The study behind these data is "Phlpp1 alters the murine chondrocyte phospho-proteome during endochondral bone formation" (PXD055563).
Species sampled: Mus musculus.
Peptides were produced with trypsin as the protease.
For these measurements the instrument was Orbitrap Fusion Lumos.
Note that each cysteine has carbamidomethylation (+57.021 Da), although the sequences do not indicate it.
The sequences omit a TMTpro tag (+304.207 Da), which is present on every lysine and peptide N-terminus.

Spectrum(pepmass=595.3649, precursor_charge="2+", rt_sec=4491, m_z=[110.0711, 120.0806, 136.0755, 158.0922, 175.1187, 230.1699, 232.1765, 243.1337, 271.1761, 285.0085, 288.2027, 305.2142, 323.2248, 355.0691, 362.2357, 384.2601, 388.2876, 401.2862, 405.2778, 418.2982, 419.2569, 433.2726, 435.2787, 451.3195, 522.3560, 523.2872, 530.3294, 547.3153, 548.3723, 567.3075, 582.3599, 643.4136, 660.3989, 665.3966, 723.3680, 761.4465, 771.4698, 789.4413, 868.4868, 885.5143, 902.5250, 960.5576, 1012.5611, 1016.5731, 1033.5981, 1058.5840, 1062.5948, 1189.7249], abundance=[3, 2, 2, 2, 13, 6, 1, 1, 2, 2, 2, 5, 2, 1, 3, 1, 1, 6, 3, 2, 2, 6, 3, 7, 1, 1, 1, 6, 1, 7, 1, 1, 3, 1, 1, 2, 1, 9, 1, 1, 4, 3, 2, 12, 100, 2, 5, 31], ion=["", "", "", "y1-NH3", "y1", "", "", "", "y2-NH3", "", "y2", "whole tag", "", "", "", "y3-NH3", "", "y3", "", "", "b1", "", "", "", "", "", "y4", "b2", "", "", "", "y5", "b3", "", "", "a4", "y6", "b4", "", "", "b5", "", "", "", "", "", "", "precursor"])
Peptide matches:
  NQLELLR - 99%
Molecular formula: C46[13C]7H93N13[15N]2O15
Mass error: +0.1 ppm
Share of listed intensity explained: 34%
Backbone bonds with an ion: 6 of 6
Neutral mass: 1188.715 Da